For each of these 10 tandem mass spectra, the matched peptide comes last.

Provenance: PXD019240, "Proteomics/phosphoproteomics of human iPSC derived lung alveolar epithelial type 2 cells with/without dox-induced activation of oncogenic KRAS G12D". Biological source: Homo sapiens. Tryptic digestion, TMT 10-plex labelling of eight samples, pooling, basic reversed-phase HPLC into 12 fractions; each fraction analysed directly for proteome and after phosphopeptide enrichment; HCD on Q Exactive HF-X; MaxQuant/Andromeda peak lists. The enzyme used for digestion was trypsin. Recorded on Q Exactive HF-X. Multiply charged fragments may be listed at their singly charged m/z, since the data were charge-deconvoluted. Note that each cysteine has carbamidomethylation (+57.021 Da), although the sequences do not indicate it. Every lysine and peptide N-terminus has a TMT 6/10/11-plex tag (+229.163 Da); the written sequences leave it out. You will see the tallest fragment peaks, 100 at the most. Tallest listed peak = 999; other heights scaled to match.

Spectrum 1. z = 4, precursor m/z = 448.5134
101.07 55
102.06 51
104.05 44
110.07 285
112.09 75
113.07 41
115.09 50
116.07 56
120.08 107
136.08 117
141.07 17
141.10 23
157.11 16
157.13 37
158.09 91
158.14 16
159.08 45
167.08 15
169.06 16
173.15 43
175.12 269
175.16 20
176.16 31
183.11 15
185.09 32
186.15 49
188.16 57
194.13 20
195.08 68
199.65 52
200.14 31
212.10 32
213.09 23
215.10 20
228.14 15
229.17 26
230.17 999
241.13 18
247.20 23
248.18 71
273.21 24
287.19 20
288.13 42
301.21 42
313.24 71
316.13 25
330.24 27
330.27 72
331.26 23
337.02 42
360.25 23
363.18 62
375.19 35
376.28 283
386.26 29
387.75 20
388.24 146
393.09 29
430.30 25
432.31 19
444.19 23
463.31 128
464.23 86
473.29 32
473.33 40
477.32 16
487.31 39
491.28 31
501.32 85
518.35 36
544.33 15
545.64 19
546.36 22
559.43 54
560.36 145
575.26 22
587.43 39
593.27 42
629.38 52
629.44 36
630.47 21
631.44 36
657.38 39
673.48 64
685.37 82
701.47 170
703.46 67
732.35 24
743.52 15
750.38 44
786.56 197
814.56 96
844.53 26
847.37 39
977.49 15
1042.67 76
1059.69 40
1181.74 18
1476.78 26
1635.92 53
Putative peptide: KNLIDRETGMR
Probability correct: 99%
Error: +0.4 ppm
Species: Homo sapiens
Assigned peaks: immonium E 102.06; immonium M 104.05; immonium R-NH3 112.09; y1-H2O+ 157.11; y1-NH3+ 158.09; y1+ 175.12; tag ion 230.17; y5-H2O++ 288.13; y3+ 363.18; y6++ 375.19; y4+ 464.23; a1+ 559.43; y5-H2O+ 575.26; b1+ 587.43; y5+ 593.27; a2+ 673.48; b2+ 701.47; y6-NH3+ 732.35; a3+ 786.56; b3+ 814.56; y7-NH3+ 847.37; y8+ 977.49; b5+ 1042.67; b6-NH3+ 1181.74

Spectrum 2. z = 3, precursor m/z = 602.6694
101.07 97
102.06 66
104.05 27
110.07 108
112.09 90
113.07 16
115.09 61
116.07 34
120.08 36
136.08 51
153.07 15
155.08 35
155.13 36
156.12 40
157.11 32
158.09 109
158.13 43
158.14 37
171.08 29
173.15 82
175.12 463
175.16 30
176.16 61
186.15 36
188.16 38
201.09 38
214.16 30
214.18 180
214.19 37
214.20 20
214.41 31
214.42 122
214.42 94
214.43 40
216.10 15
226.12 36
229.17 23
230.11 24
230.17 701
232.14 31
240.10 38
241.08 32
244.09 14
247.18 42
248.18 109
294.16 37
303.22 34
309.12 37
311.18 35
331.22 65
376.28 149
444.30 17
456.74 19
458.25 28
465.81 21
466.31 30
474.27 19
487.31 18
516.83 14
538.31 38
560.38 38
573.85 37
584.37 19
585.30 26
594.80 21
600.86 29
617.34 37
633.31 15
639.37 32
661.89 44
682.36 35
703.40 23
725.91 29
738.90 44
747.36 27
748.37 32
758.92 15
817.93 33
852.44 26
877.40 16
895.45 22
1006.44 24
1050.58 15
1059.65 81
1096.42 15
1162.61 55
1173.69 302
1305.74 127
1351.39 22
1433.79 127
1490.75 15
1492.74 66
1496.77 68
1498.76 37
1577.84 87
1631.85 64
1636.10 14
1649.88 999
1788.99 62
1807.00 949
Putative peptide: TLKEENMQQAR
Probability correct: 99%
Error: -0.4 ppm
Species: Homo sapiens
Assigned peaks: immonium Q 101.07; immonium E 102.06; immonium M 104.05; immonium R-NH3 112.09; y1-H2O+ 157.11; y1-NH3+ 158.09; y1+ 175.12; tag ion 230.17; a1+ 303.22; b1+ 331.22; b2+ 444.30; b4++ 465.81; y5+ 633.31; y6+ 747.36; b5+ 1059.65; b6+ 1173.69

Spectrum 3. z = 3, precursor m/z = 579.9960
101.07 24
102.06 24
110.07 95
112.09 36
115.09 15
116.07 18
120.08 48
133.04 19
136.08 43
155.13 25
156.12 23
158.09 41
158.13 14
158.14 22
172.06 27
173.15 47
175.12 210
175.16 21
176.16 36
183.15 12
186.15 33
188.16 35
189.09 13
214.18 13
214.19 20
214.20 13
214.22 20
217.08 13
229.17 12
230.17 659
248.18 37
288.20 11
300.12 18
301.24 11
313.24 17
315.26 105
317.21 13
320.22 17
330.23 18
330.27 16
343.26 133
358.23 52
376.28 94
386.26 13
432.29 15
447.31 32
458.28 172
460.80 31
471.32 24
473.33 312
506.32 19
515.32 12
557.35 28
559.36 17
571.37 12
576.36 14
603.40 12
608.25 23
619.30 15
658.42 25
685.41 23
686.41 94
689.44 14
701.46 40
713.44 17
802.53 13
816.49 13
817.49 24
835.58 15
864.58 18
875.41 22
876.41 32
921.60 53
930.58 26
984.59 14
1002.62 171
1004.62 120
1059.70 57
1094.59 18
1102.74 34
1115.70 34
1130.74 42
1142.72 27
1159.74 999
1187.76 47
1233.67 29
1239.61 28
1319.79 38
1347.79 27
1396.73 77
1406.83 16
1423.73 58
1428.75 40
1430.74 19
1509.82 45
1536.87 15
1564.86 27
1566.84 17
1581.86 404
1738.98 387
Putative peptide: IYKGPLGCSER
Probability correct: 90%
Error: +0.7 ppm
Species: Homo sapiens
Assigned peaks: immonium E 102.06; immonium R-NH3 112.09; immonium C(cam) 133.04; immonium Y 136.08; y1-NH3+ 158.09; y1+ 175.12; tag ion 230.17; a1+ 315.26; b1+ 343.26; b3++ 432.29; b4++ 460.80; b2+ 506.32; y5+ 608.25; a3+ 835.58; y8+ 875.41; a6+ 1102.74; b6+ 1130.74; b7+ 1187.76; a8+ 1319.79; b8+ 1347.79

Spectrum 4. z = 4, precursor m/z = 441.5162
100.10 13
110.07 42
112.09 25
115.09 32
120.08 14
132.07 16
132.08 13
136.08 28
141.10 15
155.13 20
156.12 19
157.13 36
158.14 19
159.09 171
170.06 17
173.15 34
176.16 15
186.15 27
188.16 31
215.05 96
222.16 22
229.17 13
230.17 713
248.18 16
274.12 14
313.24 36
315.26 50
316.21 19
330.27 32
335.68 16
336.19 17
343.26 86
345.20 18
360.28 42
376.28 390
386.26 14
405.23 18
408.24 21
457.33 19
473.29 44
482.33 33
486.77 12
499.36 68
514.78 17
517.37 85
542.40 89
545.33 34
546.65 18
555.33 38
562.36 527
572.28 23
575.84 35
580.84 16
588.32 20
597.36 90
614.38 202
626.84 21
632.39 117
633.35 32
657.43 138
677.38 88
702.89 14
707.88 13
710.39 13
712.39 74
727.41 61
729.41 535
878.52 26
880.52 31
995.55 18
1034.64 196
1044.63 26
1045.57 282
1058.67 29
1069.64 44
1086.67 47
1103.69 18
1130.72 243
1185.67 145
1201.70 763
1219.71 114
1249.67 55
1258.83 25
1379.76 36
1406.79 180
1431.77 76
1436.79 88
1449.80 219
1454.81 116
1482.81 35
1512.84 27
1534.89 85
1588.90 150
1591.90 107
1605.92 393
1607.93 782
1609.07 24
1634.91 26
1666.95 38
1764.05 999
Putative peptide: IRDDKDWK
Probability correct: 99%
Error: +0.6 ppm
Species: Homo sapiens
Assigned peaks: immonium R-NH3 112.09; immonium W 159.09; tag ion 230.17; a1+ 315.26; b1+ 343.26; y1+ 376.28; b2-NH3+ 482.33; b2+ 499.36; y2-NH3+ 545.33; y2+ 562.36; internal-DDK 588.32; b3-NH3+ 597.36; b3+ 614.38; y3+ 677.38; b4-NH3+ 712.39; b4+ 729.41; y4+ 1034.64; a5+ 1058.67; b5-NH3+ 1069.64; b5+ 1086.67; b6+ 1201.70

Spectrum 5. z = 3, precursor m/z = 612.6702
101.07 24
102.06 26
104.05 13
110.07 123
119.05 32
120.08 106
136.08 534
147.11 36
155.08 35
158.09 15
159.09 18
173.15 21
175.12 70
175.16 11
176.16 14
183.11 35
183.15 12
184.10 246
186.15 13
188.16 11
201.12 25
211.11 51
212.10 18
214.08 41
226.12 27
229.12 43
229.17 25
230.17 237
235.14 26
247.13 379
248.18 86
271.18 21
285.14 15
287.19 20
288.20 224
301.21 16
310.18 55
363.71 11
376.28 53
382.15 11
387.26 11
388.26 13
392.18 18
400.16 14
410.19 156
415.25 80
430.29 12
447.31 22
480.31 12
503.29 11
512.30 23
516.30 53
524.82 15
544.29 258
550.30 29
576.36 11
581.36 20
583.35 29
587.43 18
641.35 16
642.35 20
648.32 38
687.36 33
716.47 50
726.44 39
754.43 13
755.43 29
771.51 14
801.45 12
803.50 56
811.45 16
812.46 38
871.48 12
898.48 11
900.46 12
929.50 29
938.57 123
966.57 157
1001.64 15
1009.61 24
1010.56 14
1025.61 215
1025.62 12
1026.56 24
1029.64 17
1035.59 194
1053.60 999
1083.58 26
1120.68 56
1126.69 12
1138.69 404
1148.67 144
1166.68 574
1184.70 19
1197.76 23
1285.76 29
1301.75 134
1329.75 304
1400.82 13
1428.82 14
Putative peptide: GQEPLGPGALHFDLR
Probability correct: 90%
Error: -0.3 ppm
Species: Homo sapiens
Assigned peaks: immonium Q 101.07; immonium E 102.06; immonium H 110.07; immonium F 120.08; y1-NH3+ 158.09; y1+ 175.12; tag ion 230.17; y2-NH3+ 271.18; b1+ 287.19; y2+ 288.20; a2+ 387.26; b2+ 415.25; a3+ 516.30; b3+ 544.29; y4+ 550.30; b4+ 641.35; y5+ 687.36; a5+ 726.44; b5+ 754.43; b6+ 811.45; y7+ 871.48

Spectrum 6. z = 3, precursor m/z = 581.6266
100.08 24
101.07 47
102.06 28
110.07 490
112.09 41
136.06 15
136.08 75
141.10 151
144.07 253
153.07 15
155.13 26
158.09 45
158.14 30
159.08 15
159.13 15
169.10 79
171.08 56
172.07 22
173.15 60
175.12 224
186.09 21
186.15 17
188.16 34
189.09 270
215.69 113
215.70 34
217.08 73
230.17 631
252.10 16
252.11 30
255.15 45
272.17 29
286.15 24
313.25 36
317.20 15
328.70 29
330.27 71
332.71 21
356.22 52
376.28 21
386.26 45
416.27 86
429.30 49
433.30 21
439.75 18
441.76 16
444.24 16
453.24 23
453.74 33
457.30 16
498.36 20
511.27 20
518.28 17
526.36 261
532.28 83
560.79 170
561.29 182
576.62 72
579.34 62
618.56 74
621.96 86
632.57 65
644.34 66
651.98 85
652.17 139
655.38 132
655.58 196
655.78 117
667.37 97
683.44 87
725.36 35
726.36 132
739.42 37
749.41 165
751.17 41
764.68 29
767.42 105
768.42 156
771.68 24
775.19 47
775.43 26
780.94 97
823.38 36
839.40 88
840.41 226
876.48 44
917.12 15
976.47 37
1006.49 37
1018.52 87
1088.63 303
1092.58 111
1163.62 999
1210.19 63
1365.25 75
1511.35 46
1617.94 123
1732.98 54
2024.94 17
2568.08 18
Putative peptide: SVYSTHNYGTTQR
Probability correct: 99%
Error: -0.4 ppm
Species: Homo sapiens
Assigned peaks: immonium Q 101.07; immonium H 110.07; immonium R-NH3 112.09; immonium Y 136.08; y1-NH3+ 158.09; y1+ 175.12; tag ion 230.17; y2-NH3+ 286.15; b1+ 317.20; b2+ 416.27; b3+ 579.34; y6+ 725.36; a5+ 739.42; b5-H2O+ 749.41; b5+ 767.42; y7+ 839.40; y8+ 976.47; b7+ 1018.52

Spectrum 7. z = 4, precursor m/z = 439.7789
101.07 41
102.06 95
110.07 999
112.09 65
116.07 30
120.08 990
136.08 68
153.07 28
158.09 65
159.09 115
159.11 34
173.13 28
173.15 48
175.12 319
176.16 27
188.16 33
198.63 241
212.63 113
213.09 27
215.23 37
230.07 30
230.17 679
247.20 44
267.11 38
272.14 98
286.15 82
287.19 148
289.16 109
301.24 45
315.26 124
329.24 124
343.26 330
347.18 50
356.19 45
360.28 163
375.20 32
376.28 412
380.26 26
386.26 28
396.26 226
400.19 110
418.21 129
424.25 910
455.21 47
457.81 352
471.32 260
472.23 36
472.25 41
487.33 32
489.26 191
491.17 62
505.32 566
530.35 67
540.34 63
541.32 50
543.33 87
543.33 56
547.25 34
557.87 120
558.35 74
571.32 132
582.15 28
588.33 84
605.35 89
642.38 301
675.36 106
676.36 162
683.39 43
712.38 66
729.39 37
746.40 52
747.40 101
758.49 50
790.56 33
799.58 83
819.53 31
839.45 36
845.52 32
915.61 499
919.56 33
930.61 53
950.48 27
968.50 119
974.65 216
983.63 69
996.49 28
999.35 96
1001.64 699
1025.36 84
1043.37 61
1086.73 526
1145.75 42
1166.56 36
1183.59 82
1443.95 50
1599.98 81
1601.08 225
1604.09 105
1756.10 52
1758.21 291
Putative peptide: VLKDSLHEK
Probability correct: 99%
Error: +0.1 ppm
Species: Homo sapiens
Assigned peaks: immonium E 102.06; immonium H 110.07; tag ion 230.17; a1+ 301.24; b1+ 329.24; y1+ 376.28; b4++ 457.81; y2+ 505.32; b6++ 557.87; y3+ 642.38; b3+ 799.58; b5-H2O+ 983.63; b5+ 1001.64; precursor+ 1756.10

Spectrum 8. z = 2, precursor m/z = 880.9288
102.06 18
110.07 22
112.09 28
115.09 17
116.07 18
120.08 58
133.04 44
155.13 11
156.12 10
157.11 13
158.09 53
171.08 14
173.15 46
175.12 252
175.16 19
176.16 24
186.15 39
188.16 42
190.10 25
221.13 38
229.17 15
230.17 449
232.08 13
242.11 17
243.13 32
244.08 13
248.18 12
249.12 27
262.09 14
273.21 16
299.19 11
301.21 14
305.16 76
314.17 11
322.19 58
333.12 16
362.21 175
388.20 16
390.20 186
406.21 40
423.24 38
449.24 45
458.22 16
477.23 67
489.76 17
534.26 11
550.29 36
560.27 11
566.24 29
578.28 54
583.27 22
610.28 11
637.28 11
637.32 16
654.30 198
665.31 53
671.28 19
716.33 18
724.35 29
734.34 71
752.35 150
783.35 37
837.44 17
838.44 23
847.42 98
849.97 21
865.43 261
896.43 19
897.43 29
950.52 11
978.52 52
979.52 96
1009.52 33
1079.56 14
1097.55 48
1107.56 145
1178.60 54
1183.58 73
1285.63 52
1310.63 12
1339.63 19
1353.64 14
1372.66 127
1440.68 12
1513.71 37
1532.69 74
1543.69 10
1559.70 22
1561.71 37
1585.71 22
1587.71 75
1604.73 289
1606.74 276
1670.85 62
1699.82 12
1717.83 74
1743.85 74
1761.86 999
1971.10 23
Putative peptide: CSTSSLLEACTFR
Probability correct: 99%
Error: -0.3 ppm
Species: Homo sapiens
Assigned peaks: immonium E 102.06; immonium R-NH3 112.09; immonium F 120.08; immonium C(cam) 133.04; y1-H2O+ 157.11; y1-NH3+ 158.09; y1+ 175.12; tag ion 230.17; y2-NH3+ 305.16; internal-LEA 314.17; y2+ 322.19; internal-ACT 333.12; a1+ 362.21; b1+ 390.20; y3-NH3+ 406.21; y3+ 423.24; a2+ 449.24; b2+ 477.23; a3+ 550.29; b3-H2O+ 560.27; y4-NH3+ 566.24; b3+ 578.28; y4+ 583.27; y5-NH3+ 637.28; a4+ 637.32; y5+ 654.30; b4+ 665.31; a5+ 724.35; b5-H2O+ 734.34; b5+ 752.35; y6+ 783.35; a6+ 837.44; b6-H2O+ 847.42; b6+ 865.43; y7+ 896.43; a7+ 950.52; b7+ 978.52; y8+ 1009.52; a8+ 1079.56; b8+ 1107.56; b9+ 1178.60; y10+ 1183.58; y12-H2O+ 1353.64

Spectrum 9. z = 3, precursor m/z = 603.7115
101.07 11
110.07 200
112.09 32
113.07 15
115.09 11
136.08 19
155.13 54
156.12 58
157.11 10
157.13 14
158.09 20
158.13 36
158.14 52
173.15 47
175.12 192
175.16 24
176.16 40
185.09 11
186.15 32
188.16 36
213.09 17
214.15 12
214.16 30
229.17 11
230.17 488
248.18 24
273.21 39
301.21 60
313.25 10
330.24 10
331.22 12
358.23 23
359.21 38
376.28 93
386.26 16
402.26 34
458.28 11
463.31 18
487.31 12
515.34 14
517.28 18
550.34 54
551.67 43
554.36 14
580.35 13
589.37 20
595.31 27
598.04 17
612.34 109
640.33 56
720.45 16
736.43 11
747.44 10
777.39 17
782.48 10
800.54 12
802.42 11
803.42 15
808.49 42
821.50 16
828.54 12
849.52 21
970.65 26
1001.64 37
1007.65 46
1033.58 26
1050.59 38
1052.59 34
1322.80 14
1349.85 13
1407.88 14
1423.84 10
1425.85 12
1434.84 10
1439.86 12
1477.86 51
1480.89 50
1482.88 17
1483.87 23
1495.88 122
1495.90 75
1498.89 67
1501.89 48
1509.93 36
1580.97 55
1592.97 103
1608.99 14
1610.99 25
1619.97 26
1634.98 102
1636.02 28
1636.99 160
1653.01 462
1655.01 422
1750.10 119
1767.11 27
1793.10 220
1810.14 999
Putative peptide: ATLKEFKER
Probability correct: 90%
Error: -0.1 ppm
Species: Homo sapiens
Assigned peaks: immonium R-NH3 112.09; y1-H2O+ 157.11; y1-NH3+ 158.09; y1+ 175.12; tag ion 230.17; a1+ 273.21; b1+ 301.21; b2+ 402.26; b3+ 515.34; precursor-NH3+++ 598.04; y4+ 808.49; b5+ 1001.64; y7+ 1407.88

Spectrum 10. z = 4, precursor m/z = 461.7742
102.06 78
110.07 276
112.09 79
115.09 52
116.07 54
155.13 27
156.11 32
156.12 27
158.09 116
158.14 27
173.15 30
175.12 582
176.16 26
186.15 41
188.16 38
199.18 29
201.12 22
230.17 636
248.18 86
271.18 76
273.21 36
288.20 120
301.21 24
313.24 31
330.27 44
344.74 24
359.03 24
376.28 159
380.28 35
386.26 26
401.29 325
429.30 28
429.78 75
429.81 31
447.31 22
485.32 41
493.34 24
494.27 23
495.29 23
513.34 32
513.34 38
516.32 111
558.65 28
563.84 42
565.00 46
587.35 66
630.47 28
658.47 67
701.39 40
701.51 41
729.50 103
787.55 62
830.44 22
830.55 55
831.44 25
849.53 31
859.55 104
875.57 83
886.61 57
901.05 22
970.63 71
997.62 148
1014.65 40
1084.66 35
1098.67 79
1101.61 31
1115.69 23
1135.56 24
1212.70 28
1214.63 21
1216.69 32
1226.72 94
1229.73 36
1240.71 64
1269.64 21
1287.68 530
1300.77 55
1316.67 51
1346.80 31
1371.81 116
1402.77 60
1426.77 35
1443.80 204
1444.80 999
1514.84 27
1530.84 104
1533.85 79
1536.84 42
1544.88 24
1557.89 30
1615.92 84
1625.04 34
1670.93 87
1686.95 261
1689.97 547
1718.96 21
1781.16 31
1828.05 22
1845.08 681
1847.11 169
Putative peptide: AKAERENADIIR
Probability correct: 99%
Error: -0.2 ppm
Assigned peaks: immonium E 102.06; immonium R-NH3 112.09; y1-NH3+ 158.09; y1+ 175.12; tag ion 230.17; y2-NH3+ 271.18; a1+ 273.21; y2+ 288.20; b1+ 301.21; y3+ 401.29; b4++ 429.78; y4+ 516.32; b6-NH3++ 563.84; y5+ 587.35; a2+ 630.47; b2+ 658.47; y6+ 701.39; a3+ 701.51; b3+ 729.50; y7+ 830.44; b5-NH3+ 997.62; b5+ 1014.65; b7-NH3+ 1240.71; b9-NH3+ 1426.77; b9+ 1443.80